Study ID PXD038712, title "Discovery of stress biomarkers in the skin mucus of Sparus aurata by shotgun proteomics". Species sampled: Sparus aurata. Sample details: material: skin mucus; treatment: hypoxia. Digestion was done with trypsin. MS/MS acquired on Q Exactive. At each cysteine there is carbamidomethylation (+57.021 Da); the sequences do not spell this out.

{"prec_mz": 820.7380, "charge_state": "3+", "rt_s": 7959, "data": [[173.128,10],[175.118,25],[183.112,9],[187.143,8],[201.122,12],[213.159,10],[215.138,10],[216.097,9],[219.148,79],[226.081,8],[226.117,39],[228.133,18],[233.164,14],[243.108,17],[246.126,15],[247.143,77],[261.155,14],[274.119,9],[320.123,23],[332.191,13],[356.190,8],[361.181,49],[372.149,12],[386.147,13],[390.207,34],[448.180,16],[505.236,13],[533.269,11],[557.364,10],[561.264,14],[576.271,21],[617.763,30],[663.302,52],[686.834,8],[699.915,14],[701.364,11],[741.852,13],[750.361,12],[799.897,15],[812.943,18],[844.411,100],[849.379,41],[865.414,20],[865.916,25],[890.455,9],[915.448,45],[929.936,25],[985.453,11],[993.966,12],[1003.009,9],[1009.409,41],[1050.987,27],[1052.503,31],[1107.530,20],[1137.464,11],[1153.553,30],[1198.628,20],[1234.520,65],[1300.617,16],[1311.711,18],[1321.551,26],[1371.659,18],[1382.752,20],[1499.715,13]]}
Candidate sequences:
  VFLNQEMVQAFTHAPATVDGER, probability 0.99
PTMs: none
Calculated mass: 2459.1903 Da
Mass error: +0.7 ppm
Explained intensity: 52%
Protein: Activator of 90 kDa heat shock protein ATPase homolog 1 (AHSA1, A0A671XD17)
Protein positions: 226-247
Species: Sparus aurata
Measured neutral mass: 2459.192 Da
Order not shown by the fragments: V1-F2, P15-D19, G20-E21
Annotated peaks:
175.118 → y1
361.181 → y3
844.411 → y8
915.448 → y9
1052.503 → y10
1153.553 → y11
1300.617 → y12
1371.659 → y13
1499.715 → y14
750.361 → y14^2+
799.897 → y15^2+
865.414 → y16^2+
929.936 → y17^2+
993.966 → y18^2+
1050.987 → y19^2+
1107.530 → y20^2+
247.143 → b2
741.852 → y14-17^2+
985.453 → y18-17^2+
219.148 → a2
173.128 → int. TV-28
183.112 → int. TV-18
201.122 → int. TV
228.133 → int. LN
243.108 → int. NQ
356.190 → int. LNQ
372.149 → int. NQE
865.916 → y16^2+ isotope